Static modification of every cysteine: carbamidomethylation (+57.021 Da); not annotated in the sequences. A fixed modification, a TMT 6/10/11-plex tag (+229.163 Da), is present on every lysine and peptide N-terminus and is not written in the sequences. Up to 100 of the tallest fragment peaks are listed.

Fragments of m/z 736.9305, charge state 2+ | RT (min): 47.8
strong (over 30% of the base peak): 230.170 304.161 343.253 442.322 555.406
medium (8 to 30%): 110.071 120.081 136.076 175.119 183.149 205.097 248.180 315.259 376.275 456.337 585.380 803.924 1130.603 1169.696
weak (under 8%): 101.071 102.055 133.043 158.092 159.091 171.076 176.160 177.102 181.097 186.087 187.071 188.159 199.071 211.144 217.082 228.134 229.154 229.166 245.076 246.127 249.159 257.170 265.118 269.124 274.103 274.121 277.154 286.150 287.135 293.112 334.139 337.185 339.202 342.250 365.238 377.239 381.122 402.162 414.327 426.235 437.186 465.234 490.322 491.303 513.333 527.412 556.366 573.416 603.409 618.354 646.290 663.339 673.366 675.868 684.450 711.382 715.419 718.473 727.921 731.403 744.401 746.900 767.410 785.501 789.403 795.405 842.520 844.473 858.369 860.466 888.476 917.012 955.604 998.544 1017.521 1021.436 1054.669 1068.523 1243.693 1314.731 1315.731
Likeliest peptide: ILEVTGLVDER [99%]
Molecular formula: C62[13C]4H114N15[15N]O21
Mass error: +1.1 ppm
Intensity explained: 47%
Bond coverage: 10 of 10
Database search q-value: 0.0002
From protein: Elongation factor 4 (lepA, A0A6P1ZBW1)
Protein positions: 27-37
Measured neutral mass: 1471.846 Da
Residues whose order the peaks leave open: none
Labelled peaks:
y1 175.119
y2 304.161
y7 789.403
y8 888.476
y9 1017.521
y10 1130.603
b1 343.253
b2 456.337
b3 585.380
b4 684.450
b5 785.501
b6 842.520
b7 955.604
b8 1054.669
b9 1169.696
y1-NH3 158.092
y2-H2O 286.150
y2-NH3 287.135
y3-NH3 402.162
a1 315.259
parent-H2O++ 727.921
E immonium 102.055
intact tag 230.170

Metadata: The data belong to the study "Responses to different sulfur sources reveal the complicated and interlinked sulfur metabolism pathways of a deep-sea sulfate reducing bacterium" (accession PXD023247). The sample derives from Oceanidesulfovibrio marinus. The digesting enzyme was trypsin. These are HCD spectra acquired on Q Exactive Plus.